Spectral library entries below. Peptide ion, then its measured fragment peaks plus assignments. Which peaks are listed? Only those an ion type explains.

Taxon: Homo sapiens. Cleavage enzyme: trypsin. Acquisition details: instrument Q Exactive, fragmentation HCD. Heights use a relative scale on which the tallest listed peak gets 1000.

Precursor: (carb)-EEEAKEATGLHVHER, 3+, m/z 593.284
mass 110.071; h 1000; label imm H
mass 145.060; h 243; label a(1)
mass 158.092; h 54; label y(1)-17
mass 173.055; h 363; label b(1)
mass 175.118; h 379; label y(1)
mass 200.139; h 98; label AK internal
mass 209.140; h 77; label HV-28 internal
mass 231.096; h 82; label EE-28 internal
mass 237.134; h 108; label HV internal
mass 241.081; h 104; label EE-18 internal
mass 251.149; h 52; label LH internal
mass 259.091; h 83; label EE internal
mass 267.105; h 55; label HE internal
mass 302.098; h 68; label b(2)
mass 304.161; h 88; label y(2)
mass 339.176; h 156; label y(5)^2
mass 441.219; h 297; label y(3)
mass 510.277; h 60; label y(9)^2
mass 535.937; h 91; label y(14)^3
mass 540.288; h 315; label y(4)
mass 574.791; h 95; label y(10)^2
mass 587.610; h 260; label parent-17^3
mass 638.839; h 92; label y(11)^2
mass 674.359; h 88; label y(12)^2
mass 677.347; h 200; label y(5)
mass 738.884; h 49; label y(13)^2
mass 803.398; h 50; label y(14)^2
mass 847.450; h 102; label y(7)
mass 948.489; h 104; label y(8)
mass 1019.531; h 77; label y(9)
mass 1148.583; h 63; label y(10)
Confidence in the match: 90%

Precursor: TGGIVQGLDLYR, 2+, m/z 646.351
mass 131.081; h 123; label a(2)
mass 136.075; h 236; label imm Y
mass 143.117; h 520; label GI-28 internal
mass 158.091; h 144; label y(1)-17
mass 159.076; h 420; label b(2)
mass 171.112; h 166; label GI internal
mass 175.118; h 487; label y(1)
mass 186.087; h 122; label QG internal
mass 216.097; h 908; label b(3)
mass 228.134; h 187; label VQ internal
mass 286.139; h 127; label GLD internal
mass 301.186; h 736; label a(4)
mass 321.155; h 132; label y(2)-17
mass 329.181; h 527; label b(4)
mass 338.183; h 117; label y(2)
mass 400.256; h 108; label a(5)
mass 428.249; h 295; label b(5)
mass 451.265; h 346; label y(3)
mass 482.263; h 145; label y(8)^2
mass 556.305; h 155; label b(6)
mass 566.292; h 184; label y(4)
mass 637.844; h 83; label parent-17^2
mass 679.376; h 100; label y(5)
mass 736.396; h 941; label y(6)
mass 846.448; h 93; label y(7)-18
mass 847.428; h 292; label y(7)-17
mass 864.454; h 830; label y(7)
mass 963.522; h 1000; label y(8)
Confidence in the match: 99%